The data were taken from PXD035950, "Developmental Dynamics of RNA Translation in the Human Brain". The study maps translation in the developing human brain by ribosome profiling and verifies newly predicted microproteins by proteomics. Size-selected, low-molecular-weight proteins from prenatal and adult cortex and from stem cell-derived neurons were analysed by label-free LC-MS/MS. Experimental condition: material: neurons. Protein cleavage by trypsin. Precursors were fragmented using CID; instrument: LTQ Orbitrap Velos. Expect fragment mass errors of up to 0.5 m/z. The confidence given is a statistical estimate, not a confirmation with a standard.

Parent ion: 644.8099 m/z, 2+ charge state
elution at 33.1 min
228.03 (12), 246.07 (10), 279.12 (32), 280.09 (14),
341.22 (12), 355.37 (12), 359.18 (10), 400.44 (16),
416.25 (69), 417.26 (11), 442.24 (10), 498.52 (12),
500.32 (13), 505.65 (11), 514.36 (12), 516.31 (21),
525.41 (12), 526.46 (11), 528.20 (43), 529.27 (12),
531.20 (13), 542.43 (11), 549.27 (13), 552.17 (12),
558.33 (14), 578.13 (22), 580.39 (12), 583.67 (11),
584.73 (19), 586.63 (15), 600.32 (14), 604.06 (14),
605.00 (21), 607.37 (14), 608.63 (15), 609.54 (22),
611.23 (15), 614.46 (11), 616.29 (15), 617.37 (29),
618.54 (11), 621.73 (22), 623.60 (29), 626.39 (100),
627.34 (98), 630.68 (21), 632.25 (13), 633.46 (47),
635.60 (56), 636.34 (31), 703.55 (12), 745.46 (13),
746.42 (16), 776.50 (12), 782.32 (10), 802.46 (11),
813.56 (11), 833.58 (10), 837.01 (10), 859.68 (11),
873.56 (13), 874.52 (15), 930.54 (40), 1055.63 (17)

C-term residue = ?
It is arginine (R).

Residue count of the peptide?
Length: 14 residues.

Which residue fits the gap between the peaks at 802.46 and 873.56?
The spacing of 71.10 matches alanine (A), whose residue mass is 71.04.

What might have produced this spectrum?
SSALGAADSEGPAR
Posterior probability: 0.99

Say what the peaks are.
  228.03 b3-H2O or y2-H2O
  246.07 b3 or y2
  341.22 b4-H2O
  359.18 b4
  400.44 y4
  416.25 b5
  417.26 b5 isotope
  558.33 b7
  616.29 y6
  635.60 precursor-H2O 2+
  802.46 y8
  873.56 y9
  930.54 y10

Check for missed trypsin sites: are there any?
None were missed.

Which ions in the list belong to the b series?
b4, b5 and b7.

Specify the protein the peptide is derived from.
Potassium/sodium hyperpolarization-activated cyclic nucleotide-gated channel 4 (HCN4, Q9Y3Q4), residues 69 to 82.

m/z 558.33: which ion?
Assignment for m/z 558.33: b7, i.e. the first 7 residues (SSALGAA), charge 1+.